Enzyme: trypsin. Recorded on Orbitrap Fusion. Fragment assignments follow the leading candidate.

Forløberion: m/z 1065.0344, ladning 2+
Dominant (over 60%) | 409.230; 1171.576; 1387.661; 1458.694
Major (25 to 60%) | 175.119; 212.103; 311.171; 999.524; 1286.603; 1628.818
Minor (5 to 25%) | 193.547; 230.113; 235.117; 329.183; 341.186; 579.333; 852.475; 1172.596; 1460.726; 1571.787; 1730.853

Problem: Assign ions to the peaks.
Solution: y1 at 175.119 | y3 at 409.230 | y5 at 579.333 | y8 at 852.475 | y9 at 999.524 | y11 at 1171.576 | y12 at 1286.603 | y13 at 1387.661 | y14 at 1458.694 | y15 at 1571.787 | y16 at 1628.818 | b3 at 230.113 | b4 at 329.183 | b3-18 at 212.103 | b4-18 at 311.171 | internal PH at 235.117

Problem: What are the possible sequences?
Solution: AASVATGLATDGDFTATGLPHR
Est. probability: 99%

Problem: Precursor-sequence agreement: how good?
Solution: Calculation gives m/z 1065.0347, hence an error of -0.3 ppm.